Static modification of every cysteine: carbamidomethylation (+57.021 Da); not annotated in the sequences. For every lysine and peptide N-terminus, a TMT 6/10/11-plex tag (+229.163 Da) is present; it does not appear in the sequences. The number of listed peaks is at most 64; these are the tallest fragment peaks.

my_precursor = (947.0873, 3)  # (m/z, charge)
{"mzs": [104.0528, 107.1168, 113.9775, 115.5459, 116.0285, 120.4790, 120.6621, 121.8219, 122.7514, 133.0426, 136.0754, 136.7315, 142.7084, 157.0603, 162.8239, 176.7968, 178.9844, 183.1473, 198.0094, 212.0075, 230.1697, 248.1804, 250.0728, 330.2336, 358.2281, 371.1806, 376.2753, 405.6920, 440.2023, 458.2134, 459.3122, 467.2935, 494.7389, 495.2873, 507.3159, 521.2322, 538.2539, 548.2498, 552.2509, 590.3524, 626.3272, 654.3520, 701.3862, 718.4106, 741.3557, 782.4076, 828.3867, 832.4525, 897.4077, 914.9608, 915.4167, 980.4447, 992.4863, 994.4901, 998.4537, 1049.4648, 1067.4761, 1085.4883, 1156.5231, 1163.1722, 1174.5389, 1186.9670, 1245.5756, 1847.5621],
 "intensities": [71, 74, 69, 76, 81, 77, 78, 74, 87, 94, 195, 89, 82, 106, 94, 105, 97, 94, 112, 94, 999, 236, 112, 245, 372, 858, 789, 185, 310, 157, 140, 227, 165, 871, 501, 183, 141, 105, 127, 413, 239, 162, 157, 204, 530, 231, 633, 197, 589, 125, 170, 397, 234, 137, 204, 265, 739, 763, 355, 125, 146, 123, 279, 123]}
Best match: QHMDSSTSAASSSNYCNQM(ox)MK (firm)
Mods: oxidation on M19 | Elemental formula: C107[13C]8H185N31[15N]2O42S4 | Bond coverage: 13 of 20 | Protein's organism: Bos taurus | Stretches of unproven order: T7-S8, S11-N17
Peaks accounted for:
m/z 104.0528: imm. M
m/z 133.0426: imm. C(cam)
m/z 136.0754: imm. Y
m/z 230.1697: whole tag
m/z 330.2336: a1
m/z 358.2281: b1
m/z 371.1806: b4^2
m/z 376.2753: y1
m/z 405.6920: b5-18^2
m/z 458.2134: b6^2
m/z 467.2935: a2
m/z 495.2873: b2
m/z 507.3159: y2
m/z 552.2509: b8^2
m/z 590.3524: y3-64
m/z 626.3272: b3
m/z 654.3520: y3
m/z 718.4106: y4-64
m/z 741.3557: b4
m/z 782.4076: y4
m/z 828.3867: b5
m/z 832.4525: y5-64
m/z 897.4077: b6-18
m/z 915.4167: b6
m/z 992.4863: y6-64
m/z 998.4537: b7-18
m/z 1085.4883: b8-18
m/z 1156.5231: b9-18
m/z 1174.5389: b9
m/z 1245.5756: b10

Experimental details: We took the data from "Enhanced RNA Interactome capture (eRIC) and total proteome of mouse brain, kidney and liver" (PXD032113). The sample was obtained from Mus musculus. Experimental condition: strain: C57BL/6J; genotype: wild type. The protease used was trypsin. For these measurements the instrument was Orbitrap Fusion Lumos.